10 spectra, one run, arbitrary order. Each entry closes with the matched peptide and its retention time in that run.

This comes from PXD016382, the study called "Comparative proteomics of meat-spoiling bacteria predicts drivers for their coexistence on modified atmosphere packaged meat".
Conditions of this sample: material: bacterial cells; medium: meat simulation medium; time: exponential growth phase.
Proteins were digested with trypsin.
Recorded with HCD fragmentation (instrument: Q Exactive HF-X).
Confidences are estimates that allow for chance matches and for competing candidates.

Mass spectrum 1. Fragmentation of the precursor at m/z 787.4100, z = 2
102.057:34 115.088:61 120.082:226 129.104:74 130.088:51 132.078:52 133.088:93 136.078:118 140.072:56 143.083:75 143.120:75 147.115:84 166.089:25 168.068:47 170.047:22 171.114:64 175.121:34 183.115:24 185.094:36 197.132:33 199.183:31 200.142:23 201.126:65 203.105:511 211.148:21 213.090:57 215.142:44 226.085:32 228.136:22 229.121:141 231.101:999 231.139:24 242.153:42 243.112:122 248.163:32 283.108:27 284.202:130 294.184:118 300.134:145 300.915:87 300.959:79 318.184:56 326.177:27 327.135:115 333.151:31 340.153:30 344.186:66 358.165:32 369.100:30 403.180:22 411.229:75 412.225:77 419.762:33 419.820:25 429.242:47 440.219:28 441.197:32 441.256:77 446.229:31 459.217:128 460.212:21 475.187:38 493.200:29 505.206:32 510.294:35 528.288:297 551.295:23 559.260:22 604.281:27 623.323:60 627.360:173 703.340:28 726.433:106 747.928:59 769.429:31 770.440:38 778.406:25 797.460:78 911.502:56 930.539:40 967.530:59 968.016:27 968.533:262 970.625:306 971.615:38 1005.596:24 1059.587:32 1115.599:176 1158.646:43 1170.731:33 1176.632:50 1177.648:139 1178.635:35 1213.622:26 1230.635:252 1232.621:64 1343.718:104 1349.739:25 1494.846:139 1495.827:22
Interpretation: TEIDFGNAVVSFFK (0.99)
Assignments: imm E 102.057; imm F 120.082; y1-18 129.104; y1-17 130.088; int. AV-28 143.120; y1 147.115; int. AV 171.114; int. ID-28 201.126; a2 203.105; b2-18 213.090; int. ID 229.121; b2 231.101; int. GNA 243.112; y2 294.184; b3-18 326.177; int. EID-18 340.153; b3 344.186; int. EID 358.165; b4-18 441.197; y3 441.256; b4 459.217; y4 528.288; y5 627.360; y6 726.433; prec-18^2+ 778.406; y7 797.460; y8 911.502; y9 968.533; y10 1115.599; y11-17 1213.622; y11 1230.635; y12 1343.718
Retention time: 64.5 min

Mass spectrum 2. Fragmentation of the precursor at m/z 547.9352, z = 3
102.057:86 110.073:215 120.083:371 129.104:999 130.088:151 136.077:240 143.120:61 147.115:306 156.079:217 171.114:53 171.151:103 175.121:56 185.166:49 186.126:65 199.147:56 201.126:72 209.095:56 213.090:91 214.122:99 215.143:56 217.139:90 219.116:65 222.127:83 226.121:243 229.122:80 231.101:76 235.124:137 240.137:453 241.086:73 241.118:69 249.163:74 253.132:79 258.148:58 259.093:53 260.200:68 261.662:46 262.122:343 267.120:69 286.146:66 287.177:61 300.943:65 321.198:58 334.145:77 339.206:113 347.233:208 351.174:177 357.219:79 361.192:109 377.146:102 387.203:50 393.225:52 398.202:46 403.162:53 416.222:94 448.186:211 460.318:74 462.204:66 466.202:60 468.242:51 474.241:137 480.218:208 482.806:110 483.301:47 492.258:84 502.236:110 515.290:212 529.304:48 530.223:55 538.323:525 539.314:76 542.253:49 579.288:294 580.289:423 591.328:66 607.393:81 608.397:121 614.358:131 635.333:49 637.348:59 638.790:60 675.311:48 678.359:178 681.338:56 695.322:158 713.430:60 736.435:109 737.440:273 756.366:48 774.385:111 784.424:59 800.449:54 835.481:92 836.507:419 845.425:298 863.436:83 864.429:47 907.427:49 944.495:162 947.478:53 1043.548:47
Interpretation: (pyro)-QENKPDYFDRLPH (0.99)
Assignments: imm E 102.057; imm H 110.073; imm F 120.083; imm Y 136.077; y1 156.079; a2 213.090; y2-18 235.124; b2 241.086; y2 253.132; y4^2+ 261.662; b4-17 466.202; y7^2+ 474.241; prec-17^3+ 542.253; y9^2+ 580.289; y10-18^2+ 635.333; y5 637.348; b10^2+ 638.790; b11^2+ 695.322; y6 784.424; y7 947.478
Likely also present: EKVEFISLK, charge 2, m/z 546.83; its peaks: y1 147.115; b2 258.148; y2 260.200; y3 347.233; b3 357.219; y4 460.318; y6 736.435
Retention time: 44.1 min

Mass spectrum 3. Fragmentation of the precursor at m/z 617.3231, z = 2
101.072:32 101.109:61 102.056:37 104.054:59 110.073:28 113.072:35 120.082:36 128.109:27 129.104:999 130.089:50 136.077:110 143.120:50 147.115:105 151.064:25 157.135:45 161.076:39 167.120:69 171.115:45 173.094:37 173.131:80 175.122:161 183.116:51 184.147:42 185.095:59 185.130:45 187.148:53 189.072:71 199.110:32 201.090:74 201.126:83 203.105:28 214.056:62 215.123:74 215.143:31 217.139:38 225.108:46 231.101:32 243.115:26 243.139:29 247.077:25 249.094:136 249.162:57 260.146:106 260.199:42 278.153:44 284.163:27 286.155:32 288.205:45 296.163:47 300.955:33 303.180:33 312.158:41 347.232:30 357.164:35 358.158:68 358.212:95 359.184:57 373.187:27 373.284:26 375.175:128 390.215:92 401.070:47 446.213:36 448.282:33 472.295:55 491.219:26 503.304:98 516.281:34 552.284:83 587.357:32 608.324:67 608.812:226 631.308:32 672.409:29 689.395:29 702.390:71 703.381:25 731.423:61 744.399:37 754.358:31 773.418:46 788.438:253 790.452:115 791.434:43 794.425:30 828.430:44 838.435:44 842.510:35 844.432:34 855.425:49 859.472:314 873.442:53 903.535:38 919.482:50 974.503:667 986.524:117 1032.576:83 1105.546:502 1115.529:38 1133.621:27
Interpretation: KMDAGDILSQR (0.99)
Assignments: imm Q 101.072; a1 101.109; imm M 104.054; y1 175.122; b2 260.146; y2-17 286.155; y2 303.180; b3-18 357.164; y3-17 373.187; b3 375.175; y3 390.215; b4 446.213; y4 503.304; prec-18^2+ 608.324; prec-17^2+ 608.812; y6 731.423; y7 788.438; b8 844.432; y8 859.472; y9 974.503; y10 1105.546
Retention time: 39.3 min

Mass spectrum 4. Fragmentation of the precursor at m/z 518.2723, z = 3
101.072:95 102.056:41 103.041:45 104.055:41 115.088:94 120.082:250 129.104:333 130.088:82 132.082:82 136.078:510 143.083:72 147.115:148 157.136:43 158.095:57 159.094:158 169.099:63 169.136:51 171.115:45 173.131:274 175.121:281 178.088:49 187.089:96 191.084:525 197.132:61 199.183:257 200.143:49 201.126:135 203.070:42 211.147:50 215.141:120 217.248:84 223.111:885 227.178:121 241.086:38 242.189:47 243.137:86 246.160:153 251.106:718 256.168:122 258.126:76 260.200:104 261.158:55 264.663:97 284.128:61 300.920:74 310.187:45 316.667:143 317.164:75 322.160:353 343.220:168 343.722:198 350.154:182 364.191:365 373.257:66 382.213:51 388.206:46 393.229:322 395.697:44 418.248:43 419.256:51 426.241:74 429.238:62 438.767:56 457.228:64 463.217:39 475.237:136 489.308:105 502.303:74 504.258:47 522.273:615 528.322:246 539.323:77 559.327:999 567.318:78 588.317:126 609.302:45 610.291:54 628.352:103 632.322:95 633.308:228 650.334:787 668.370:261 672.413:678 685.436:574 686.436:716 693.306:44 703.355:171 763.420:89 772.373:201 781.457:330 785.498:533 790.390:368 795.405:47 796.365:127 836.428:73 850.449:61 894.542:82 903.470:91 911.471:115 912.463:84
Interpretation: KAGMSIDSLQEFAR (0.99)
Assignments: imm Q 101.072; imm E 102.056; imm M 104.055; imm F 120.082; y1-17 158.095; y1 175.121; b2 200.143; y2 246.160; y5-18^2+ 316.667; y6^2+ 382.213; b4 388.206; y3 393.229; b8^2+ 395.697; int. IDSL 429.238; b5-18 457.228; b5 475.237; y4-18 504.258; y4 522.273; y5-18 632.322; y5-17 633.308; y5 650.334; b7 703.355; y6 763.420; b8-18 772.373; b8 790.390; y7 850.449; b9 903.470
Likely also present: SYLIGEVVR, charge 2, m/z 518.30; its peaks: b2 251.106; b3 364.191; y4 502.303; y5 559.327; y6 672.413; y7 785.498
Retention time: 48.4 min

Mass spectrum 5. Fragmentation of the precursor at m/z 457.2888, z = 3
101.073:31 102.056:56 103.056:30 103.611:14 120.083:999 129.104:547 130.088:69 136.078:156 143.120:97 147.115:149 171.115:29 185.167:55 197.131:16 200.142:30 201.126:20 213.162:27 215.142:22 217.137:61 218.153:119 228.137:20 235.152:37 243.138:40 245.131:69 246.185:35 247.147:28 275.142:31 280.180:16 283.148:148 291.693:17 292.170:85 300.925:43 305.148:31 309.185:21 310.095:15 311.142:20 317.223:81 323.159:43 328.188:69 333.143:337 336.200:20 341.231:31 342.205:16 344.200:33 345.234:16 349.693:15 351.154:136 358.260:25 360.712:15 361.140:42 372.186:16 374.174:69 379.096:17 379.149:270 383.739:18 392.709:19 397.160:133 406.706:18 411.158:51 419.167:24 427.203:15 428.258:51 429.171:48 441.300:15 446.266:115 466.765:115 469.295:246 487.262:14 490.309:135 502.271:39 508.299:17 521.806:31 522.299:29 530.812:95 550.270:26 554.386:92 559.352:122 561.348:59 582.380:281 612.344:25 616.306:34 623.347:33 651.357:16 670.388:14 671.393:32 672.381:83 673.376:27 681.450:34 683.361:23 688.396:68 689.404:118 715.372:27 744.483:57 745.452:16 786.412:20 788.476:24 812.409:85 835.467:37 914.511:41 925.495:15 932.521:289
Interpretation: RLAQLVQAPFVK (0.99)
Assignments: imm Q 101.073; imm F 120.083; y1-18 129.104; y1-17 130.088; y1 147.115; y3^2+ 197.131; b4^2+ 235.152; y2 246.185; b5^2+ 291.693; b3 341.231; int. PFV 344.200; a4 441.300; b4 469.295; y4 490.309; a5 554.386; y5 561.348; b5 582.380; y6-17 672.381; b6 681.450; y6 689.404; y7 788.476
Likely also present: FYKPFEIEVAK, charge 3, m/z 457.59; its peaks: y2 218.153; b2 311.142; y3 317.223; y4 446.266; y5 559.352; b5 683.361; y6 688.396; b6 812.409; y7 835.467; b7 925.495; y8 932.521
Retention time: 47.7 min

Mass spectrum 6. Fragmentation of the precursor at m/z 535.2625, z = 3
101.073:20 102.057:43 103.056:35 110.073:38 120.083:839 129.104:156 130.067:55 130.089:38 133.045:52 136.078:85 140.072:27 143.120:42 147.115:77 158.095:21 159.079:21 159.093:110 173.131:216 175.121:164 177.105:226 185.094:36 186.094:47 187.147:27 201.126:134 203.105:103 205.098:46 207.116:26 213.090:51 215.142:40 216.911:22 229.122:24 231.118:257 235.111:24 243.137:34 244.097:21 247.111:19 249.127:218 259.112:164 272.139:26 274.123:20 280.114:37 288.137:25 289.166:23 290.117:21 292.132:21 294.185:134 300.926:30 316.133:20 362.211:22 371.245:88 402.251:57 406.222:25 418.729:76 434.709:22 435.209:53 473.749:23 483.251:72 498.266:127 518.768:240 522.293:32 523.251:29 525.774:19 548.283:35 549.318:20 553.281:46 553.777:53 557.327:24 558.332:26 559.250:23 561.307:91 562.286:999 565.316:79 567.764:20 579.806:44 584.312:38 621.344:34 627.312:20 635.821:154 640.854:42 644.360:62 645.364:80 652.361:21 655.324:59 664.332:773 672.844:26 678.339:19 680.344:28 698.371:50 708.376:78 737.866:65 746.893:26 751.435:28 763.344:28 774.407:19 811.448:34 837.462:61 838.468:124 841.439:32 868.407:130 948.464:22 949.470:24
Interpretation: EFGFSAERDYLNR (0.99)
Assignments: a1 102.057; imm F 120.083; imm Y 136.078; y1-17 158.095; int. SA 159.079; y1 175.121; int. FG-28 177.105; int. FG 205.098; int. FS-28 207.116; int. FS 235.111; a2 249.127; b2-18 259.112; y2-17 272.139; int. GFS-18 274.123; y2 289.166; int. GFS 292.132; b3-18 316.133; y3 402.251; y6^2+ 418.729; y7^2+ 483.251; y8^2+ 518.768; y9-18^2+ 553.281; y9-17^2+ 553.777; y9^2+ 562.286; y4 565.316; y10-17^2+ 627.312; y10^2+ 635.821; y11-18^2+ 655.324; y11^2+ 664.332; y5 680.344; y12^2+ 737.866; y7-17 948.464; y7-17 isotope 949.470
Retention time: 45.9 min

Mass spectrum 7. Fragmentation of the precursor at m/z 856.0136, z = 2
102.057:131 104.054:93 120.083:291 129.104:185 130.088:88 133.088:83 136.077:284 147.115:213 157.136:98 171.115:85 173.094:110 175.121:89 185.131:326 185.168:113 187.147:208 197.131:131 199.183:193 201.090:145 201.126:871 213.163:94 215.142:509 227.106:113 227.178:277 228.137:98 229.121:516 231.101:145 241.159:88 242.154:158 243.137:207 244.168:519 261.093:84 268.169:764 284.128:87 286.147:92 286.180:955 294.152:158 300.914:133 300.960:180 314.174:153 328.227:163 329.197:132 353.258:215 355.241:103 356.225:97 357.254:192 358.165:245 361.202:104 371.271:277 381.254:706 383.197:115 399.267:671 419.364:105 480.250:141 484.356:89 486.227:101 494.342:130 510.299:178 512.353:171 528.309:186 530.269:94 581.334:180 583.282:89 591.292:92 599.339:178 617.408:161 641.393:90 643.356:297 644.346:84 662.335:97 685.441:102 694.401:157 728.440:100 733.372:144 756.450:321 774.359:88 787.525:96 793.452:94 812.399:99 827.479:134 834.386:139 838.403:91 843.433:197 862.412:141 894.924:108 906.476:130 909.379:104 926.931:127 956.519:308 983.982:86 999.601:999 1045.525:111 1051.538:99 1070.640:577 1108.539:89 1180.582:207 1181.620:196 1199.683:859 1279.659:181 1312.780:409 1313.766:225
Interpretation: LATLIEAPDAVFLLPK (0.90)
Assignments: imm E 102.057; imm F 120.083; y1-18 129.104; y1-17 130.088; y1 147.115; a2 157.136; b2 185.131; y2 244.168; b3-18 268.169; int. APD 284.128; b3 286.180; int. IEA 314.174; int. TLI 328.227; int. LIE 356.225; y3 357.254; a4 371.271; b4-18 381.254; int. PDAV 383.197; b4 399.267; a5 484.356; b5-18 494.342; b5 512.353; int. PDAVF 530.269; y5 617.408; b6 641.393; int. PDAVFL 643.356; y7 787.525; y9 999.601; y10 1070.640; y11 1199.683; y12 1312.780
Likely also present: VAIFEMLYVTDVPGR, charge 2, m/z 855.46; its peaks: b2 171.115; y1 175.121; y3 329.197; y6 644.346; y8 906.476; y11 1279.659
Retention time: 65.0 min

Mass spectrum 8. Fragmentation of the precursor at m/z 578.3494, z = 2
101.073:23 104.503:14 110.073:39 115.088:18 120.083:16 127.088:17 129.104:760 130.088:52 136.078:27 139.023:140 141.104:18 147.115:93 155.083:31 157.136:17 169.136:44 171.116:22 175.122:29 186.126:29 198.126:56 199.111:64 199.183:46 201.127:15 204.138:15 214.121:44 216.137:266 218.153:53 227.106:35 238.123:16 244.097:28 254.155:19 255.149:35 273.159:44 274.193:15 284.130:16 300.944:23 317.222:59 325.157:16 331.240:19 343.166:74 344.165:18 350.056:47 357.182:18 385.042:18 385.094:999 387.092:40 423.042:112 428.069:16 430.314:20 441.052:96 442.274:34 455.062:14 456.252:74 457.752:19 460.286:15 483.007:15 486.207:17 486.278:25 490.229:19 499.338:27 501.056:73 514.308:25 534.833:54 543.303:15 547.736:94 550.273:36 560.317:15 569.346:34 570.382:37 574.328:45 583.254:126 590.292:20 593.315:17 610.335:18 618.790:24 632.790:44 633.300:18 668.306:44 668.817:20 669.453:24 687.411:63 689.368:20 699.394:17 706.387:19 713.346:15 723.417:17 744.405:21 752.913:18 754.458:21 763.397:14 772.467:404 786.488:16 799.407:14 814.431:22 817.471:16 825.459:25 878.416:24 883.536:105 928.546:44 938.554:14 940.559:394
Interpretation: SKGPVINEIAK (0.99)
Assignments: y1-18 129.104; y1-17 130.088; y1 147.115; b2-18 198.126; b2-17 199.111; y2-17 201.127; b2 216.137; y2 218.153; int. GPV 254.155; b3-18 255.149; b3 273.159; y3 331.240; int. INE 357.182; y8^2+ 442.274; int. VINE 456.252; y4 460.286; y10^2+ 534.833; prec-18^2+ 569.346; y5 574.328; y6 687.411; y7 786.488; b8 825.459; y8 883.536; y9 940.559
Retention time: 33.8 min

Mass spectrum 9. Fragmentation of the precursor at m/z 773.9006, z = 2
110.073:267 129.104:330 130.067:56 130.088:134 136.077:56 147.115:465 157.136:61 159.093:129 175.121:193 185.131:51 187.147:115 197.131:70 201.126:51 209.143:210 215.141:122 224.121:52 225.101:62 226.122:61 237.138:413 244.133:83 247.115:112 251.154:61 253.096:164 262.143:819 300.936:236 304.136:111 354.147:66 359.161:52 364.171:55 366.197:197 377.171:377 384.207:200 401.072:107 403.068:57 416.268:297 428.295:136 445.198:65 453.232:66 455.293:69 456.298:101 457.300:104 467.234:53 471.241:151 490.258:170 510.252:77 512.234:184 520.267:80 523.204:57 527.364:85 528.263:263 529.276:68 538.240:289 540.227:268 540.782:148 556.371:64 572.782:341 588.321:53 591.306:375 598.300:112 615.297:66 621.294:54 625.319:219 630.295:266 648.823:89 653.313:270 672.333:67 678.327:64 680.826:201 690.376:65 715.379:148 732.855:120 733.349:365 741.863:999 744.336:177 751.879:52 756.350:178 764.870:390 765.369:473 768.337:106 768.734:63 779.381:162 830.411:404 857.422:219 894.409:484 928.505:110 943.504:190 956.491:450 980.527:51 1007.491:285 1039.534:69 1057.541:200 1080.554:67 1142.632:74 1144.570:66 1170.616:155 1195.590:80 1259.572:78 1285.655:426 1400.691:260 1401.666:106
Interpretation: RGNTGEELVTLDDK (0.99)
Assignments: y1-18 129.104; y1-17 130.088; y1 147.115; y2-18 244.133; y2 262.143; y3-18 359.161; y3 377.171; int. TLDD 445.198; y4 490.258; b10-18^2+ 520.267; b10^2+ 529.276; y5 591.306; b6 615.297; y6 690.376; b7 744.336; b8 857.422; b9 956.491; b10-18 1039.534; b10 1057.541; a11 1142.632; b11 1170.616; b12 1285.655; b13 1400.691
Likely also present: WTDHIDTM(ox)DQLR, charge 2, m/z 773.86; its peaks: y1 175.121; y3 416.268; b4 540.227; b5 653.313; b6 768.337; y6 779.381; y7 894.409; y8 1007.491
Retention time: 38.8 min

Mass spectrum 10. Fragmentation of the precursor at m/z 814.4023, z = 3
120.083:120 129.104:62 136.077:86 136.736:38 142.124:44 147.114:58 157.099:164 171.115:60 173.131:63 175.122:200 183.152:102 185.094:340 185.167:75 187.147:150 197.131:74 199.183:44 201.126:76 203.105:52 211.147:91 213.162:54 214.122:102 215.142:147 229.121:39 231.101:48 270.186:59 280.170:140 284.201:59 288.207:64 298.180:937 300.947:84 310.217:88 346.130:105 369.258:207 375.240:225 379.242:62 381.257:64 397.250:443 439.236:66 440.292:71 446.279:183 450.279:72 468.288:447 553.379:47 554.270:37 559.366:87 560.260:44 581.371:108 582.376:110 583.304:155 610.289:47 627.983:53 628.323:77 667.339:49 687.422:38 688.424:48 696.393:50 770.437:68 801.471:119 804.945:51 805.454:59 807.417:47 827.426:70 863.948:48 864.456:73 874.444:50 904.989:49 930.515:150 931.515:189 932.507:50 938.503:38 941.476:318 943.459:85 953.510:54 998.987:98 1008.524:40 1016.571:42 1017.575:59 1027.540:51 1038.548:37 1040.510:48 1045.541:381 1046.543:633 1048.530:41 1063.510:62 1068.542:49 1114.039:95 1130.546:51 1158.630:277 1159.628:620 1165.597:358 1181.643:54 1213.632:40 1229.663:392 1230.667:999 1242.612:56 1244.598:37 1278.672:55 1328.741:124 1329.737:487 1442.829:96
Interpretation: ITTEDPMNNFLPDTGKIDTYR (0.99)
Assignments: imm F 120.083; imm Y 136.077; y1 175.122; a2 187.147; b2-18 197.131; b2 215.142; b3-18 298.180; int. TED 346.130; y3 439.236; y4 554.270; b5 560.260; y10^2+ 583.304; y5 667.339; y14^2+ 827.426; y16^2+ 941.476; y8 953.510; y17^2+ 998.987; y18^2+ 1063.510; y9 1068.542; y19^2+ 1114.039; y10 1165.597; y11 1278.672
Likely also present: SPIVALDENQLASIR, charge 2, m/z 813.46; its peaks: b2 185.094; y2 288.207; y3 375.240; b4 397.250; y4 446.279; b5 468.288; y5 559.366; b6 581.371; y6 687.422; y7 801.471; y8 930.515; y9 1045.541; y10 1158.630; y11 1229.663; y12 1328.741
Retention time: 53.4 min